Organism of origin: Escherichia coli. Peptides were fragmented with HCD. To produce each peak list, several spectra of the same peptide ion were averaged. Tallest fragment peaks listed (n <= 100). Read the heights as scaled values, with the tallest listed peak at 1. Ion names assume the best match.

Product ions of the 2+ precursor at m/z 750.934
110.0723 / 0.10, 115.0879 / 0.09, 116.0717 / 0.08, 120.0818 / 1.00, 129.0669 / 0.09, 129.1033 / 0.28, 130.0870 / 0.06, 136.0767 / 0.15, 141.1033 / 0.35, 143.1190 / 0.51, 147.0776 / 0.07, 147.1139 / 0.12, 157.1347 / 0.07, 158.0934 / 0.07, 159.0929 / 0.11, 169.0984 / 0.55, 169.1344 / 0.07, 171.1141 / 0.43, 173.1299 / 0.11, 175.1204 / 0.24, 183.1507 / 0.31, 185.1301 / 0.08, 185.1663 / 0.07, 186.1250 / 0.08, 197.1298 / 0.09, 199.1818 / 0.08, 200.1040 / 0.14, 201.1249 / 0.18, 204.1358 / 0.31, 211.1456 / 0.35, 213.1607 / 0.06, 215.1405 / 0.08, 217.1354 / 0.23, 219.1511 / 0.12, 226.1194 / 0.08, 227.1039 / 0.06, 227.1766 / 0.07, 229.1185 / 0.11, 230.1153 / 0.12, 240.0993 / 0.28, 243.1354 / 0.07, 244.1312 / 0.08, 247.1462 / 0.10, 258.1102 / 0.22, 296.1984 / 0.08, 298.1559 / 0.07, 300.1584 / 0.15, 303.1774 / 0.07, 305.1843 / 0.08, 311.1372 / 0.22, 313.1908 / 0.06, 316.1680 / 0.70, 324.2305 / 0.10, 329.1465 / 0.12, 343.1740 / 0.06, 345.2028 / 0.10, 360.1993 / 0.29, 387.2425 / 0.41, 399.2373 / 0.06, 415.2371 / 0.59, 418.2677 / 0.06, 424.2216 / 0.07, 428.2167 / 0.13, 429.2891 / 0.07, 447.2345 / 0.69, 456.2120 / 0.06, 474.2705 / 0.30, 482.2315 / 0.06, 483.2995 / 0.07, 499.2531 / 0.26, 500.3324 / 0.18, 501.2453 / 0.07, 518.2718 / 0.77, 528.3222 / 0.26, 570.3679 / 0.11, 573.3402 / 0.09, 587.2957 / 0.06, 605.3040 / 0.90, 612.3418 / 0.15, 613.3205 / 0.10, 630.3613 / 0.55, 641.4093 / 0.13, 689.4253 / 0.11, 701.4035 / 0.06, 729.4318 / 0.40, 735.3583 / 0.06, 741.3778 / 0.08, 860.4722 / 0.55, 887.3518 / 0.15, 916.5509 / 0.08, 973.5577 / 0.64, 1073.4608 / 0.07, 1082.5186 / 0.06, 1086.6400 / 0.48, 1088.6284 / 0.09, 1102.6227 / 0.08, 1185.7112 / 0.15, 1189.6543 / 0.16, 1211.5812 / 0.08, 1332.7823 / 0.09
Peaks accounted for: 120.0818: imm. F, 129.1033: y1-H2O, 130.0870: y1-NH3, 141.1033: a2, 147.1139: y1, 169.0984: b2, 186.1250: y2-H2O, 204.1358: y2, 298.1559: b3-H2O, 316.1680: b3, 387.2425: a4, 415.2371: b4, 474.2705: y5, 500.3324: a5, 528.3222: b5, 570.3679: internal PFVIL, 573.3402: y6, 630.3613: y7, 641.4093: b6, 701.4035: internal PFVILM, 729.4318: y8, 860.4722: y9, 973.5577: y10, 1086.6400: y11, 1185.7112: y12, 1332.7823: y13
Suggested sequence: APFVILMVGVNGVGK (0.99)
Mods: none
Intensity explained: 43%
Protein: Signal recognition particle receptor FtsY (ftsY, P10121)
Order not fixed by the main ion series: A1-P2, N11-V13